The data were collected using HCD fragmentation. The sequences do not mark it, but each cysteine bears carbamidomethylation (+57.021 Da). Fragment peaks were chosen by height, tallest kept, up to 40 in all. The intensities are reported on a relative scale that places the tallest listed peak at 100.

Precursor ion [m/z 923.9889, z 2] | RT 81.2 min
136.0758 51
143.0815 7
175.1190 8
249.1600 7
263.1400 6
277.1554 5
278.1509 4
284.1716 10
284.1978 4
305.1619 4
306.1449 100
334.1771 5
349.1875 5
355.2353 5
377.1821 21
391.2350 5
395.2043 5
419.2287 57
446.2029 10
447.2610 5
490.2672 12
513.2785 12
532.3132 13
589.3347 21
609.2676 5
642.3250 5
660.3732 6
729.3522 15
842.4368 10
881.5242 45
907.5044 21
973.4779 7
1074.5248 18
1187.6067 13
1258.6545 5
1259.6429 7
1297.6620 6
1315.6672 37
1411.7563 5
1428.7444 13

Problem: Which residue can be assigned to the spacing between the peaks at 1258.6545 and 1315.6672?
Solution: With a residue mass of 57.0215, glycine (G) matches the gap of 57.0127.

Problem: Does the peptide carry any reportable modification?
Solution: Yes (carbamylation on the N-terminus).

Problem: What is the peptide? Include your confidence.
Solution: (+43.01)-VYLLGALTMLSETQHK - 99%

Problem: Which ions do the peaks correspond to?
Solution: 136.0758 (Imm-Y); 143.0815 (b1); 249.1600 (int YL-28); 277.1554 (int YL); 278.1509 (a2); 284.1716 (y2); 284.1978 (int LLG); 306.1449 (b2); 355.2353 (int LLGA); 391.2350 (a3); 395.2043 (y3-17); 419.2287 (b3); 447.2610 (int YLLG); 513.2785 (y4); 532.3132 (b4); 589.3347 (b5); 642.3250 (y5); 660.3732 (b6); 729.3522 (y6); 842.4368 (y7); 973.4779 (y8); 1074.5248 (y9); 1187.6067 (y10); 1258.6545 (y11); 1297.6620 (y12-18); 1315.6672 (y12); 1428.7444 (y13)

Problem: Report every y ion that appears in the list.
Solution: y2, y4, y5, y6, y7, y8, y9, y10, y11, y12 and y13.

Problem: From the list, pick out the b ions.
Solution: b1, b2, b3, b4, b5 and b6.

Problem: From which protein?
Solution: Gasdermin-D (GSDMD, P57764), residues 372 to 387.

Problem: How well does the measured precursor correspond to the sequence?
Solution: Theory gives m/z 923.9902; the error is then -1.4 ppm.